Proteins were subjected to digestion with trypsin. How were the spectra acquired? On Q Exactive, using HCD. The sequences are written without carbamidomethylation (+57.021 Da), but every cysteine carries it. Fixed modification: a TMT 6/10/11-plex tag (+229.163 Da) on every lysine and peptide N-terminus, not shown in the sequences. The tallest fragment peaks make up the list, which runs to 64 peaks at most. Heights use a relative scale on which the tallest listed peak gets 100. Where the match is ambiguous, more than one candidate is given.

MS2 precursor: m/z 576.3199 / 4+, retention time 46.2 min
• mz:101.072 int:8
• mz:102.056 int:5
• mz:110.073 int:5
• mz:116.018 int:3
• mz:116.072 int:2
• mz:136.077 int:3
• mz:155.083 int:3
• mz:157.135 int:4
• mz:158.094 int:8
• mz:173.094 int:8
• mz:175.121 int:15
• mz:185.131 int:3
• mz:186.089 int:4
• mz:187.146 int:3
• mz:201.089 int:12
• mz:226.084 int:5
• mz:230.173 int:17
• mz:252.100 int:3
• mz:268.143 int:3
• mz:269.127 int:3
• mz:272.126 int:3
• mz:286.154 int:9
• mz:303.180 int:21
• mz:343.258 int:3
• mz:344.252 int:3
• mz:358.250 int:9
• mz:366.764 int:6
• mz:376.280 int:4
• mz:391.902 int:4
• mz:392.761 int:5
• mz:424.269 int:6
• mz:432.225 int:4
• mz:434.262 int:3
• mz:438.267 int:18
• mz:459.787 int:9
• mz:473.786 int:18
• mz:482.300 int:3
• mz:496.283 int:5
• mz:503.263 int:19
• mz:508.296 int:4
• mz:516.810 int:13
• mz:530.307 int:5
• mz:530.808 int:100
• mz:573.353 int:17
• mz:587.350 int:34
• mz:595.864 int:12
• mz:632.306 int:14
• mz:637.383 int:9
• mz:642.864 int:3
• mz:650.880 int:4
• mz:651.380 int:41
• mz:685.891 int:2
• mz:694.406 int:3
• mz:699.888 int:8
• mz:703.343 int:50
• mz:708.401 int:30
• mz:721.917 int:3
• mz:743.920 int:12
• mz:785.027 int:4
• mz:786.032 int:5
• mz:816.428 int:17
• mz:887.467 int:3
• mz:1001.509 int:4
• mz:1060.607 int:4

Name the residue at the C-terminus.
Arginine, R.

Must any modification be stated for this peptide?
No.

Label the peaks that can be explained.
530.808 (b5^2), 703.343 (y6), 651.380 (b7^2), 587.350 (b6^2), 708.401 (b8^2), 303.180 (y2), 503.263 (y4), 473.786 (b4^2), 438.267 (b3^2), 230.173 (whole tag), 816.428 (y7), 175.121 (y1), 632.306 (y5), 201.089 (AE internal), 743.920 (b9^2), 358.250 (b2^2), 286.154 (y2-NH3), 101.072 (imm. Q), 699.888 (b8-NH3^2), 158.094 (y1-NH3), 173.094 (AE-CO internal), 102.056 (imm. E), 186.089 (AN internal), 157.135 (AI-CO internal), 1060.607 (b5), 432.225 (y3), 1001.509 (y9), 887.467 (y8), 642.864 (b7-NH3^2), 272.126 (AEA internal), 185.131 (AI internal)

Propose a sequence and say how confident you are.
KQCANLQNAIAEAEQR - 0.99